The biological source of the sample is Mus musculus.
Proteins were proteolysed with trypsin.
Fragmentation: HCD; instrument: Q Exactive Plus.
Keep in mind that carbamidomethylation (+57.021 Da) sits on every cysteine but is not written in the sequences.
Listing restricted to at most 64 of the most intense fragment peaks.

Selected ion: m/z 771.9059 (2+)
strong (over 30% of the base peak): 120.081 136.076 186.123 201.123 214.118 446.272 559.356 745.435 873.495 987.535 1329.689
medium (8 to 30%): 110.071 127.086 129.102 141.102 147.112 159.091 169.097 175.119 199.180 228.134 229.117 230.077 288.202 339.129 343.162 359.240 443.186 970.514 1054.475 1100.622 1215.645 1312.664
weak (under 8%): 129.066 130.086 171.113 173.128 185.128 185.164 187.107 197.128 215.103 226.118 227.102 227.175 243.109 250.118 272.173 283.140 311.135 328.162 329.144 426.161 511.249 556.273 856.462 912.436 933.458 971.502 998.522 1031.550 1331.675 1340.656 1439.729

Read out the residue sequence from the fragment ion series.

The precursor m/z of 771.9059 at charge 2+ translates to a neutral mass of 1541.797 Da.

y series read C-terminus first; origin at water plus a proton (19.018):
y1 175.119: +156.101 = R
y2 288.202: +113.083 = L/I
y3 359.240: +71.038 = A
y4 446.272: +87.032 = S
y5 559.356: +113.084 = L/I
y6 745.435: +186.079 = W
y7 873.495: +128.060 = Q
y8 987.535: +114.040 = N
y9 1100.622: +113.087 = L/I
y10 1215.645: +115.023 = D
y11 1329.689: +114.044 = N
Gap between the last y ion and the whole peptide (MH+): 213.12 = possibly G + R, or N + V

Series: b; read from: N-terminus; start: a proton (1.007):
b2 214.118: +213.111 = possibly G + R, or N + V
b3 328.162: +114.044 = N
b4 443.186: +115.024 = D
b5 556.273: +113.087 = L/I

Together the steps give [213.111]NDLNQWLSALR, with each open stretch written as its mass. L is written for L/I.

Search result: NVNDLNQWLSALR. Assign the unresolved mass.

- NV: calculated 213.111, observed 213.111
Whole peptide: calculated 1541.795 Da, measured 1541.797.

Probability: 99%
Peak assignments: 159.09 -> imm W, 173.13 -> internal LS-28, 175.12 -> y1, 185.13 -> internal AL, 186.12 -> a2, 201.12 -> internal LS, 214.12 -> b2, 228.13 -> internal LN, 229.12 -> internal DL, 230.08 -> internal ND, 243.11 -> internal NQ, 288.20 -> y2, 311.14 -> b3-17, 328.16 -> b3, 329.14 -> internal VND, 343.16 -> internal NDL, 359.24 -> y3, 426.16 -> b4-17, 443.19 -> b4, 446.27 -> y4, 556.27 -> b5, 559.36 -> y5, 745.44 -> y6, 856.46 -> y7-17, 873.50 -> y7, 970.51 -> y8-17, 987.54 -> y8, 1100.62 -> y9, 1215.65 -> y10, 1312.66 -> y11-17, 1329.69 -> y11